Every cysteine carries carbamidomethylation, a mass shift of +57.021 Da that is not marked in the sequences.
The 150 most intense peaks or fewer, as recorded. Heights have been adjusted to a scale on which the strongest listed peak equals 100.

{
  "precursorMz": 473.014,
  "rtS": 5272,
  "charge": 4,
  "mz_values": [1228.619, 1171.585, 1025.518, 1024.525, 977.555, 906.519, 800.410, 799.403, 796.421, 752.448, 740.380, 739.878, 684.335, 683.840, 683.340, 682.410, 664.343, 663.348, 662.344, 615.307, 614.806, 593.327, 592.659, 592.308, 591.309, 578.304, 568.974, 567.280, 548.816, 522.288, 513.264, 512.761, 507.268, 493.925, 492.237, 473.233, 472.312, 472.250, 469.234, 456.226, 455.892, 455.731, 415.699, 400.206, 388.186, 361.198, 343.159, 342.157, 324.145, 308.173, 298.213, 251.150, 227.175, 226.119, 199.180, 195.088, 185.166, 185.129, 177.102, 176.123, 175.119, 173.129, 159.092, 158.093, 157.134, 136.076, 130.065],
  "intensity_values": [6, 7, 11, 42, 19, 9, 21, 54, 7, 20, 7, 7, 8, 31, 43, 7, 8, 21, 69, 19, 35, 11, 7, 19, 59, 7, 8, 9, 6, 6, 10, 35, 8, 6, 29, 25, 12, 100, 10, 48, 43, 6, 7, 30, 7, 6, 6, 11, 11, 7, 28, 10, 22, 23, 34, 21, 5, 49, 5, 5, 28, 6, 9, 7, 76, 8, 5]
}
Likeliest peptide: LALLLHGFPQHAVMWR - confident, 99%
Mods: none; Theoretical neutral mass: 1888.0294 Da; Intensity explained: 74%; Backbone bonds with an ion: 14 of 15; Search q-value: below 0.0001; Order not shown by the fragments: P9-Q10
Assignments: 175.119: y1 | 361.198: y2 | 492.237: y3 | 591.309: y4 | 662.344: y5 | 799.403: y6 | 400.206: y6^2 | 1024.525: y8 | 512.761: y8^2 | 1171.585: y9 | 1228.619: y10 | 614.806: y10^2 | 683.340: y11^2 | 455.892: y11^3 | 739.878: y12^2 | 796.421: y13^2 | 568.974: y14^3 | 592.659: y15^3 | 185.129: b2 | 298.213: b3 | 158.093: y1-NH3 | 157.134: a2 | 195.088: internal-HG | 199.180: internal-LL-CO | 226.119: internal-PQ | 227.175: internal-LL | 251.150: internal-LH | 308.173: internal-LHG | 342.157: internal-HGF | 159.092: Imm-W | 176.123: y1 iso1 | 456.226: y11^3 iso1 | 513.264: y8^2 iso1 | 592.308: y4 iso1 | 615.307: y10^2 iso1 | 663.348: y5 iso1 | 683.840: y11^2 iso1 | 740.380: y12^2 iso1 | 800.410: y6 iso1

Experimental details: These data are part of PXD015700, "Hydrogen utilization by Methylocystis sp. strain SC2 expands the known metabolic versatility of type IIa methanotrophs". The sample was taken from Methylocystis hydrogenophila. Sample conditions: strain: SC2; material: cells. The sample was digested using trypsin. Run on Q Exactive.